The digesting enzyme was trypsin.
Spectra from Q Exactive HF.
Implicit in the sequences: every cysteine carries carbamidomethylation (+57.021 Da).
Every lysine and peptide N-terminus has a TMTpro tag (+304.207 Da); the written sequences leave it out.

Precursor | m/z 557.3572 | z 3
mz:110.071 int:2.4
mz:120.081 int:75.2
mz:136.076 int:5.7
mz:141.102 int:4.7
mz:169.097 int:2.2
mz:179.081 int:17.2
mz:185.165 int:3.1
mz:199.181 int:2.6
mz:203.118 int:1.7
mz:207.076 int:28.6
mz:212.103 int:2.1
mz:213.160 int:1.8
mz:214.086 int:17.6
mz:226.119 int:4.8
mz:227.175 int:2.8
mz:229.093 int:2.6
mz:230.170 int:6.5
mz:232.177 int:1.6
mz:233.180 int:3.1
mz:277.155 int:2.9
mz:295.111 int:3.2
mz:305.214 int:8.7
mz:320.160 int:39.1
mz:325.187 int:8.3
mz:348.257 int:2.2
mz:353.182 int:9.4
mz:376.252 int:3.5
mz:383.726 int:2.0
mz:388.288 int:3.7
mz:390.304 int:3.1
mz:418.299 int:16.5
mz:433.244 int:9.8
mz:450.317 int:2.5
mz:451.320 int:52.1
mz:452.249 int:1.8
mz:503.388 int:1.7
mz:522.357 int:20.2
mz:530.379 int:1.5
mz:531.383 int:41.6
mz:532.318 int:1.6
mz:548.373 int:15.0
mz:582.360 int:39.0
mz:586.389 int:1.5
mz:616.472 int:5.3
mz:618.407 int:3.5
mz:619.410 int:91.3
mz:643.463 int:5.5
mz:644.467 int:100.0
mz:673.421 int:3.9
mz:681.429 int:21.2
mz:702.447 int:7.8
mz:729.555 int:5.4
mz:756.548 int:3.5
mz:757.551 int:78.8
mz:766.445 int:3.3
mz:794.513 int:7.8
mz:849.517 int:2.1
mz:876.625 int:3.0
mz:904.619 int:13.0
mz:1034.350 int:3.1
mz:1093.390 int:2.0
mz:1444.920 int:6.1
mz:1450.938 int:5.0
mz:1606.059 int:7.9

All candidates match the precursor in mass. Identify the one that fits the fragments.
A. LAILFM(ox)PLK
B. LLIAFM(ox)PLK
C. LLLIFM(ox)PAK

LLLIFM(ox)PAK, labeled C. b and y ions matched: 2 for A, 4 for B and 10 for C.

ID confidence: confident
Ion assignments: 451.320: y_1 | 522.357: y_2 | 619.410: y_3 | 766.445: y_4 | 383.726: y_4 2+ | 418.299: b_1 | 531.383: b_2 | 644.467: b_3 | 757.551: b_4 | 904.619: b_5 | 702.447: y_4-CH4SO | 849.517: y_5-CH4SO | 390.304: a_1 | 503.388: a_2 | 616.472: a_3 | 729.555: a_4 | 876.625: a_5 | 141.102: int PA-CO | 169.097: int PA | 199.181: int LL-CO | 227.175: int LL | 295.111: int FM(ox) | 120.081: immonium F | 305.214: whole tag